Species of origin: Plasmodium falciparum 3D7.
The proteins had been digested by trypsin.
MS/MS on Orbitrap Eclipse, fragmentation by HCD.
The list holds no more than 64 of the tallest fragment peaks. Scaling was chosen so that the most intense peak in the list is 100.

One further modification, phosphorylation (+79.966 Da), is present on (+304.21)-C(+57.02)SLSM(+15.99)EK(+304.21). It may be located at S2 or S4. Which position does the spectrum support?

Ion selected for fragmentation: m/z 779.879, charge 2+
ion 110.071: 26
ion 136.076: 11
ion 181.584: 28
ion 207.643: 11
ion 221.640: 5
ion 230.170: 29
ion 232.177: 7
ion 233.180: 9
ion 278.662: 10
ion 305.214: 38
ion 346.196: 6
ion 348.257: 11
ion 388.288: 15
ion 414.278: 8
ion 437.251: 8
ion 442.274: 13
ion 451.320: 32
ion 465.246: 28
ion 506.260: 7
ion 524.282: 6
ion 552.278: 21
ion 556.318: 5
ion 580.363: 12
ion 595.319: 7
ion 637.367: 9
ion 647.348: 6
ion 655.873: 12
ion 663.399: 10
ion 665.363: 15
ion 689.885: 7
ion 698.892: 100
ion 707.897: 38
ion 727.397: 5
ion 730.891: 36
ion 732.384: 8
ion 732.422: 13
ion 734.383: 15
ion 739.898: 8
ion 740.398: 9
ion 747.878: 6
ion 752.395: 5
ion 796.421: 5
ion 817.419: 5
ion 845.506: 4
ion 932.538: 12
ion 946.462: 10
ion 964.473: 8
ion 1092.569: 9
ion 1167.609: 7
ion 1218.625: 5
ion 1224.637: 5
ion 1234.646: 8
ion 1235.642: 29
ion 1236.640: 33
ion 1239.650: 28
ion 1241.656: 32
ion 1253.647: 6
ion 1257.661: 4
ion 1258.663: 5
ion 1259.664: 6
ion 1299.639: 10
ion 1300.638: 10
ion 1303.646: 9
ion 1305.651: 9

The modification is placed on S4, which gives (+304.21)-C(+57.02)SLS(+79.97)M(+15.99)EK(+304.21). b2 at 552.278 and b3 at 665.363 can be matched with the modification on S4, but not with it on S2.

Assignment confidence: 0.99
Explained peaks:
m/z 305.214: whole tag
m/z 730.891: precursor-H3PO4(2+)
m/z 451.320: y1
m/z 465.246: b1
m/z 552.278: b2
m/z 734.383: b4-H3PO4
m/z 665.363: b3
m/z 580.363: y2
m/z 663.399: y3-CH4SO
m/z 637.367: a3
m/z 437.251: a1
m/z 524.282: a2
m/z 747.878: precursor-CH4SO(2+)
m/z 647.348: b3-H2O
m/z 727.397: y3
m/z 796.421: y4-H3PO4